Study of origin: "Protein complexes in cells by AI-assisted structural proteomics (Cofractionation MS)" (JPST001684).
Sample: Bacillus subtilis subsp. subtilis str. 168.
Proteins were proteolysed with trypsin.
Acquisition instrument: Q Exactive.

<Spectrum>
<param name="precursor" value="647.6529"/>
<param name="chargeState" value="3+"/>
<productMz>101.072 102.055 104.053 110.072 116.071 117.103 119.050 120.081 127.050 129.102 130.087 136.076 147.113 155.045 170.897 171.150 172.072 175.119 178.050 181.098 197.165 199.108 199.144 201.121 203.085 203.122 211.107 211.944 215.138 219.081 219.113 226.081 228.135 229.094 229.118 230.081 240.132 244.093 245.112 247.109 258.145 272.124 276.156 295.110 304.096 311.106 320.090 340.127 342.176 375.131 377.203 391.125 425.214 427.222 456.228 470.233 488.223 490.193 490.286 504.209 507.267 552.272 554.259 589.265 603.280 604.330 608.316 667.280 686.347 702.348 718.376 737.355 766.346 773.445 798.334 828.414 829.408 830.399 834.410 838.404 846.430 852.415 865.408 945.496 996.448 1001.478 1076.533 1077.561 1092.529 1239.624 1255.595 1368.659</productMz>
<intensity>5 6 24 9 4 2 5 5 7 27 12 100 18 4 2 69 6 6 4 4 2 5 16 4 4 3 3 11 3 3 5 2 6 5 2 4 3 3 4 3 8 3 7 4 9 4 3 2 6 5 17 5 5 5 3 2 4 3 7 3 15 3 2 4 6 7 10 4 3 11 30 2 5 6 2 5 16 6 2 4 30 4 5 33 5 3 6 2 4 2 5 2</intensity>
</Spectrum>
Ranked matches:
* VVGDM(+15.99)ALYMVQNNLTEK, probability 95%
Modified residues: oxidation on M5 | Molecular formula: C83H137N21O28S2 | Precursor mass error: -0.8 ppm | Bond coverage: 12 of 16 | Protein: Pyruvate carboxylase (pyc, Q9KWU4) | Protein positions: 881-897 | Taxon: Bacillus subtilis | Precursor neutral mass: 1939.937 Da | Stretches of unproven order: G3-A6
Ions assigned: 101.072 [immonium Q] | 102.055 [immonium E] | 104.053 [immonium M] | 129.102 [y1-H2O] | 130.087 [y1-NH3] | 136.076 [immonium Y] | 147.113 [y1] | 171.150 [a2] | 199.144 [b2] | 215.138 [int. LT] | 219.081 [int. M(+15.99)A] | 228.135 [int. VQ] | 229.094 [int. NN] | 258.145 [y2-H2O] | 272.124 [int. VGD] | 276.156 [y2] | 295.110 [int. YM] | 320.090 [int. GDM(+15.99)] | 342.176 [int. VQN] | 377.203 [y3] | 391.125 [int. GDM(+15.99)A] | 470.233 [int. QNNL] | 490.286 [y4] | 507.267 [int. LYMV] | 589.265 [b6] | 604.330 [y5] | 702.348 [b7] | 718.376 [y6] | 828.414 [y7-H2O] | 829.408 [y7-NH3] | 846.430 [y7] | 865.408 [b8] | 945.496 [y8] | 996.448 [b9] | 1076.533 [y9]